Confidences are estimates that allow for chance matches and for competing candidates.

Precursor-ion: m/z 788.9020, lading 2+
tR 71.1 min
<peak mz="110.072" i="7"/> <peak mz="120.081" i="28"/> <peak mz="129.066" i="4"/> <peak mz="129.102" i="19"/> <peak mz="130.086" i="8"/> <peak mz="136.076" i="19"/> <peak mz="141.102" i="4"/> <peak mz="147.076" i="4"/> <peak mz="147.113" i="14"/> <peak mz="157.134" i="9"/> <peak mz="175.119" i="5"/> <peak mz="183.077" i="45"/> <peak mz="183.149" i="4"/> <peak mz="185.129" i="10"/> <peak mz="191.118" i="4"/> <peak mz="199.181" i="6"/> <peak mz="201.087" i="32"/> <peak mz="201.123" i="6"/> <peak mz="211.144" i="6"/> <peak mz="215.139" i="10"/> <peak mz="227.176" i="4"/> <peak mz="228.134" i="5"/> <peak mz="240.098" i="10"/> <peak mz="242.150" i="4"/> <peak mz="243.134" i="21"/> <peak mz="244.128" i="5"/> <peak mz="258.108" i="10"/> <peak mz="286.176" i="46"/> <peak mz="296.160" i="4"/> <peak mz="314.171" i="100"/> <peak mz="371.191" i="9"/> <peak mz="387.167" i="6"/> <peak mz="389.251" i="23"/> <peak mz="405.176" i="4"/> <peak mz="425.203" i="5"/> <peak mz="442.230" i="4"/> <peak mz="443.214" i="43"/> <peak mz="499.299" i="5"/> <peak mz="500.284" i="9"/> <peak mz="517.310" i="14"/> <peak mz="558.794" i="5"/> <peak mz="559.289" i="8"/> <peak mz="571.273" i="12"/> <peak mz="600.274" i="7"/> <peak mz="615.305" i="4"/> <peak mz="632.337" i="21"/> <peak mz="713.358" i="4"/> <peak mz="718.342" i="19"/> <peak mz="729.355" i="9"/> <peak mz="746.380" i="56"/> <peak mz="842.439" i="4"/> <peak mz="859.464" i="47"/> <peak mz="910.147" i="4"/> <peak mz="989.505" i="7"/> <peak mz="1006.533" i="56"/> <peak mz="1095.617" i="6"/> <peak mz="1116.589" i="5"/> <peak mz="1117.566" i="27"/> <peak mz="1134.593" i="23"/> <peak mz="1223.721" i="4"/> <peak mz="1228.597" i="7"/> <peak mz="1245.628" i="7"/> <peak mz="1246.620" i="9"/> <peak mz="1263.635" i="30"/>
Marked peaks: y1 (147.113) | y2 (389.251) | y3 (517.310) | y4 (632.337) | y5 (746.380) | y6 (859.464) | y7 (1006.533) | y8 (1134.593) | y9 (1263.635) | b2 (201.087) | b3 (314.171) | b4 (443.214) | b5 (571.273) | b6 (718.342) | y1-H2O (129.102) | y1-NH3 (130.086) | y3-H2O (499.299) | y3-NH3 (500.284) | y4-NH3 (615.305) | y5-NH3 (729.355) | y6-NH3 (842.439) | y7-NH3 (989.505) | y8-H2O (1116.589) | y8-NH3 (1117.566) | y8-H2O++ (558.794) | y8-NH3++ (559.289) | y9-H2O (1245.628) | b2-H2O (183.077) | b3-H2O (296.160) | b4-H2O (425.203) | a3 (286.176) | int(AL-CO) (157.134) | int(AL) (185.129) | int(LE-CO) (215.139) | int(IN) (228.134) | int(EQ-H2O) (240.098) | int(LE) (243.134) | int(EQ) (258.108) | int(LEQ) (371.191) | int(EQF-H2O) (387.167) | int(EQF) (405.176) | int(ALEQ) (442.230) | int(NDQK(+114.04)) (600.274) | F immonium (120.081) | y9-H2O M+1 (1246.620)
Candidate peptides:
#1 (+42.01)-SALEQFINDQK(+114.04)K [0.99]
Chemical formula: C68H109N19O24
Error: +0.1 ppm
Bonds covered: 10 of 11
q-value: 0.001
Source protein: Vesicle transport protein (sftd-3, G5EDD5)
Residues: 2-13
Species: Caenorhabditis elegans
Order not fixed by the main ion series: S1-A2

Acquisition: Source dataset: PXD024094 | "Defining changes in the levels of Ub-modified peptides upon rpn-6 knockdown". Taxon: Caenorhabditis elegans. Study of how proteasome loss changes ubiquitinated peptides in young adult Caenorhabditis elegans. Day-5 adult worms were fed control vector RNAi or rpn-6 RNAi, and diGly-modified peptides were enriched and quantified label-free. Experimental condition: material: whole worms; genotype: wild type; time: day 5 of adulthood; extract: diGly (K-ε-GG) peptide enrichment; treatment: vector RNAi (control). Protein cleavage by trypsin. How were the spectra acquired? On Q Exactive HF, using HCD.